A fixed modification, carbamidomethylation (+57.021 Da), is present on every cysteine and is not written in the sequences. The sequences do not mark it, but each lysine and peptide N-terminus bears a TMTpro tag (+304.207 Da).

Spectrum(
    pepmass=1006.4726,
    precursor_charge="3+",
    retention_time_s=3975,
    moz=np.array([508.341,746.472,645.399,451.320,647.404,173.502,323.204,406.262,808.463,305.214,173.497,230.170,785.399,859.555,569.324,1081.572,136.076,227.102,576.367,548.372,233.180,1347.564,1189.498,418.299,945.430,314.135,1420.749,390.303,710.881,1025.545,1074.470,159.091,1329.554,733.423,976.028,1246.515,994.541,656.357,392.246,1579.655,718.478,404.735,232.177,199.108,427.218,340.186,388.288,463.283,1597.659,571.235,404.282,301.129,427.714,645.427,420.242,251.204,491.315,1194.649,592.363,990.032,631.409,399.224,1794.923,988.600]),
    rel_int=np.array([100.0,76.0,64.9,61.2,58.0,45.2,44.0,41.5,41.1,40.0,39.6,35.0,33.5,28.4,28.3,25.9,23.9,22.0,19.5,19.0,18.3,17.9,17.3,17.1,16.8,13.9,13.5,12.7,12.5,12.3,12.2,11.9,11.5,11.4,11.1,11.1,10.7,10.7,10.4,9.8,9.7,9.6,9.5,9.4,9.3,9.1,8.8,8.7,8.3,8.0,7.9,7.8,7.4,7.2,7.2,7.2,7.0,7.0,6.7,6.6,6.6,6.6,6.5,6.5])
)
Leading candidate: TYSECEDGTYSPEISWYHGK
Match confidence: high, 99%
Modifications: only the fixed ones
Mass error: -2.9 ppm
Cleavages seen: 17 of 19
Source protein: Phosphatidylserine synthase 1 (Ptdss1, Q5PQL5)
Position in protein: 415-434
Species: Rattus norvegicus
Observed mass: 3016.396 Da
Order not fixed by the main ion series: Y10-S11, P12-E13
Marked peaks: y2 508.341, y3 645.399, y1 451.320, y3 2+ 323.204, b1 406.262, y4 808.463, whole tag 305.214, b4 785.399, b2 569.324, y6 1081.572, imm. Y 136.076, int. PE 227.102, b9 1347.564, b7 1189.498, b5 945.430, int. SPE 314.135, y9 1420.749, y9 2+ 710.881, b6 1074.470, imm. W 159.091, b9-H2O 1329.554, b8 1246.515, y5 994.541, b3 656.357, b11-H2O 1579.655, y4 2+ 404.735, int. PE-CO 199.108, int. SPEI 427.218, int. PEI 340.186, b11 1597.659, int. YH 301.129, y2-NH3 491.315, y7 1194.649

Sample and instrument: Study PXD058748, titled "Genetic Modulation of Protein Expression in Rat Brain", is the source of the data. The sample derives from Rattus norvegicus. Peptides were produced with trypsin as the protease. The measurements used Orbitrap Fusion as the mass spectrometer and HCD for fragmentation.